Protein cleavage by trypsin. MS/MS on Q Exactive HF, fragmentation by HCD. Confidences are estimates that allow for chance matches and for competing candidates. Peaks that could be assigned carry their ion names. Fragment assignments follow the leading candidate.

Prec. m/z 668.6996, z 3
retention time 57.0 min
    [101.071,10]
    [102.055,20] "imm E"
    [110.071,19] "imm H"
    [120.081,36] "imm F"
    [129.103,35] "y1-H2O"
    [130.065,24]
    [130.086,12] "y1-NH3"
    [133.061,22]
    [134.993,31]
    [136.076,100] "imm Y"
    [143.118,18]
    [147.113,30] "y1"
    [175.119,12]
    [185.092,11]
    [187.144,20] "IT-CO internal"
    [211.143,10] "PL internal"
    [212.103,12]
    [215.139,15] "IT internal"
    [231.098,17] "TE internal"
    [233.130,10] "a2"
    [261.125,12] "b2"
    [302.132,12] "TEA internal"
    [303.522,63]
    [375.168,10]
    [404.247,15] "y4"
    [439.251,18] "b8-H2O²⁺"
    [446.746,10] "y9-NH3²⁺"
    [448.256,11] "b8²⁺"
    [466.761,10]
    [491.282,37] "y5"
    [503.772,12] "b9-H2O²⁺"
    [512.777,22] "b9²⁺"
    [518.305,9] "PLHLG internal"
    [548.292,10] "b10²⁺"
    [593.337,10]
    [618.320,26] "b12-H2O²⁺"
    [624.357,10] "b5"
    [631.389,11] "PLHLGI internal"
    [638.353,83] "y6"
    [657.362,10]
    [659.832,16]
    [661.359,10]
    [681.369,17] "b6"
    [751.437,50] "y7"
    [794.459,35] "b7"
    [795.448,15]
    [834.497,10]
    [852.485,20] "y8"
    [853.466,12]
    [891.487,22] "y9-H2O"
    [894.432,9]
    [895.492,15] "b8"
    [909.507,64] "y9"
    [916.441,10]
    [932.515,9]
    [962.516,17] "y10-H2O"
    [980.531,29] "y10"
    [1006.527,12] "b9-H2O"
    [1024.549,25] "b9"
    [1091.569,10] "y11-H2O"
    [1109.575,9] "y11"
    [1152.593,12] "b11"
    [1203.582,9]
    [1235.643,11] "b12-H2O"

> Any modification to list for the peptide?
Nope.

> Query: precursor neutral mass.
Computed: 2003.077 Da. Method: (m/z − 1.00728) × 3.

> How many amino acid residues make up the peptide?
Residues: 19.

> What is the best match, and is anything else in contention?
YPLHLGITEAGTLFSGTVK
Probability: 0.99
Alternatives: none found

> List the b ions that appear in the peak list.
b2, b5, b6, b7, b8, b9, b10 and b11.

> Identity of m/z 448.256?
Assignment for m/z 448.256: b8²⁺, i.e. the first 8 residues (YPLHLGIT), charge 2+.

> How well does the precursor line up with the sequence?
Compared with the calculated m/z (668.6982), the error amounts to +2.1 ppm.

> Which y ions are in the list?
y1, y4, y5, y6, y7, y8, y9, y10 and y11.